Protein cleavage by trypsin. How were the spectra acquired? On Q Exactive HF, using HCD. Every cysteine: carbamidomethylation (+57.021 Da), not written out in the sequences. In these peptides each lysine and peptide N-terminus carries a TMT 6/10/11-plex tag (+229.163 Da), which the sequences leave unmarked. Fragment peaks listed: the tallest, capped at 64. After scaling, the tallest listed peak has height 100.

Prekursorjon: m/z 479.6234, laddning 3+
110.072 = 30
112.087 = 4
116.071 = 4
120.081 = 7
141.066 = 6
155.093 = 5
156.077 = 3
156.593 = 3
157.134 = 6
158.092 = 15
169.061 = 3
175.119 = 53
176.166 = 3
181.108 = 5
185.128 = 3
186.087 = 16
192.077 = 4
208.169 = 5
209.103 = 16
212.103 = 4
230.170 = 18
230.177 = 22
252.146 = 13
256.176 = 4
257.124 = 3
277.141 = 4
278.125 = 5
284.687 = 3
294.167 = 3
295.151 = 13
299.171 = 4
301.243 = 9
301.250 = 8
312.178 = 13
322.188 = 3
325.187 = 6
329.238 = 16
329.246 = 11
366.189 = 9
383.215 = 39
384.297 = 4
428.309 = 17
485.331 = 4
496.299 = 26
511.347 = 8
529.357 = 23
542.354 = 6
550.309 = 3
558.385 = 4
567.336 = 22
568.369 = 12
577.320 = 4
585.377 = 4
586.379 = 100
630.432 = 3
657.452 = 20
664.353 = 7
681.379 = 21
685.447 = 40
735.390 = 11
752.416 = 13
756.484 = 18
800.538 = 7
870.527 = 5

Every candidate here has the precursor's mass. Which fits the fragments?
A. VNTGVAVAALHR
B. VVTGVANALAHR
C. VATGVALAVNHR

Candidate B. How many b and y ions does each candidate match? 7 for A, 15 for B and 4 for C.

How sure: 99%
Annotation: 175.119 = y1; 312.178 = y2; 156.593 = y2++; 383.215 = y3; 496.299 = y4; 567.336 = y5; 681.379 = y6; 752.416 = y7; 329.238 = b1; 428.309 = b2; 529.357 = b3; 586.379 = b4; 685.447 = b5; 756.484 = b6; 870.527 = b7; 158.092 = y1-NH3; 294.167 = y2-H2O; 295.151 = y2-NH3; 366.189 = y3-NH3; 550.309 = y5-NH3; 664.353 = y6-NH3; 735.390 = y7-NH3; 511.347 = b3-H2O; 568.369 = b4-H2O; 301.243 = a1; 558.385 = a4; 657.452 = a5; 157.134 = AL-CO internal; 181.108 = AH-CO internal; 185.128 = AL internal; 186.087 = AN internal; 209.103 = AH internal; 257.124 = ANA internal; 299.171 = NAL internal; 322.188 = LAH internal; 110.072 = imm H; 112.087 = imm R-NH3; 230.170 = cleaved tag